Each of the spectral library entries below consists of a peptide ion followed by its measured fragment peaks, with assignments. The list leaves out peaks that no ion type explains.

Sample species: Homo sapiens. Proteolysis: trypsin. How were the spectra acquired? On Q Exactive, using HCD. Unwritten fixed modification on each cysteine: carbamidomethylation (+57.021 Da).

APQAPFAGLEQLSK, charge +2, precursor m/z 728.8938
[101.07 33] (immonium Q); [102.06 6] (immonium E); [120.08 39] (immonium F); [129.10 14] (y1-H2O); [141.10 13] (a2)
[147.11 6] (y1); [169.10 10] (b2); [173.13 14] (int(LS-CO)); [191.12 8] (int(FA-CO)); [200.10 5] (int(QA))
[201.12 5] (int(LS)); [219.11 9] (int(FA)); [226.12 16] (int(PQ)); [234.15 10] (y2); [243.13 3] (int(LE))
[279.15 4] (b3-H2O); [297.16 33] (b3); [340.20 7] (a4); [347.23 6] (y3); [368.19 43] (b4)
[475.29 3] (y4); [545.30 11] (y10^2+); [580.82 3] (y11^2+); [635.84 4] (y12-H2O^2+); [683.35 3] (b7)
[693.37 18] (y13^2+); [774.43 16] (y7); [845.48 6] (y8); [992.54 6] (y9); [1089.59 100] (y10)
[1160.63 26] (y11); [1271.66 5] (y12-NH3); [1288.69 9] (y12)
Match confidence: confident, 99%

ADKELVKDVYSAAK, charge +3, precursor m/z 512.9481
[129.10 100] (y1-H2O); [130.09 20] (y1-NH3); [136.08 26] (immonium Y); [147.11 29] (y1); [159.08 11] (a2)
[185.16 12] (int(LV-CO)); [187.07 9] (b2); [201.12 9] (y2-NH3); [213.16 6] (int(LV)); [218.15 12] (y2)
[244.13 6] (int(DK)); [289.19 5] (y3); [376.22 11] (y4); [426.20 7] (b4-H2O); [441.24 17] (y8^2+)
[444.21 8] (b4); [450.25 13] (b8^2+); [450.93 11] (y12^3+); [489.27 8] (y13^3+); [490.77 5] (y9^2+)
[506.94 8] (prec-H2O^3+); [539.28 30] (y5); [547.32 5] (y10^2+); [557.29 17] (b5); [572.31 6] (b10-H2O^2+)
[602.83 5] (y11-H2O^2+); [611.84 8] (y11^2+); [612.34 8] (y11^2+ iso1); [638.35 18] (y6); [656.36 14] (b6)
[675.88 15] (y12^2+); [733.39 16] (y13^2+); [753.38 39] (y7); [881.47 18] (y8)
Match confidence: confident, 99%

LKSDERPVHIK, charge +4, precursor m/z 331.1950
[110.07 28] (immonium H); [129.10 100] (y1-H2O); [130.09 22] (y1-NH3); [147.11 49] (y1); [199.13 5] (y3^2+)
[242.19 6] (b2); [260.20 15] (y2); [293.51 45] (y7^3+); [354.86 4] (b9^3+); [360.86 14] (y9^3+)
[397.26 4] (y3); [403.56 8] (y10^3+); [439.76 33] (y7^2+); [444.25 11] (b4); [482.27 5] (int(ERPV))
[497.28 13] (y8^2+); [531.79 6] (b9^2+); [540.79 27] (y9^2+)
Match confidence: confident, 99%

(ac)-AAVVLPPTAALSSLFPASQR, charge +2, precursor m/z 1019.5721
[175.12 1] (y1); [185.09 5] (b2); [256.17 8] (a3); [284.16 57] (b3); [296.16 2] (int(PPT))
[355.23 2] (a4); [367.20 2] (int(PPTA)); [383.23 85] (b4); [438.24 4] (int(PPTAA)); [496.31 11] (b5)
[551.32 4] (int(PPTAAL)); [558.30 18] (y5); [705.37 8] (y6); [762.91 1] (y15-H2O^2+); [771.92 69] (y15^2+)
[818.45 2] (y7); [828.46 3] (y16^2+); [905.49 3] (y8); [992.52 4] (y9); [1105.60 2] (y10)
[1176.64 5] (y11); [1247.68 2] (y12); [1348.73 1] (y13); [1445.78 6] (y14); [1524.81 2] (y15-H2O)
[1525.81 2] (y15-NH3); [1542.83 100] (y15); [1655.91 9] (y16); [1754.97 3] (y17)
Match confidence: confident, 99%

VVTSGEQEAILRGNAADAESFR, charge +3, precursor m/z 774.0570
[161.09 3] (int(TS-CO)); [171.15 55] (a2); [173.13 3] (int(VT-CO)); [175.12 5] (y1); [189.09 3] (int(TS))
[199.14 35] (b2); [201.12 4] (int(VT)); [282.18 7] (b3-H2O); [300.19 7] (b3); [369.21 3] (b4-H2O)
[588.29 5] (y11-H2O^2+); [597.28 3] (y11^2+); [609.30 9] (y5); [653.83 7] (y12^2+); [708.01 6] (y20^3+)
[710.37 5] (y13^2+); [724.32 4] (y6); [745.89 11] (y14^2+); [768.06 10] (prec-H2O^3+); [795.37 4] (y7)
[810.41 12] (y15^2+); [865.92 3] (y16-NH3^2+); [874.44 18] (y16^2+); [938.96 9] (y17^2+); [967.47 29] (y18^2+)
[1002.48 4] (y19-NH3^2+); [1010.99 32] (y19^2+); [1037.46 3] (y10); [1052.51 6] (y20-H2O^2+); [1061.51 100] (y20^2+)
[1111.04 4] (y21^2+)
Match confidence: confident, 99%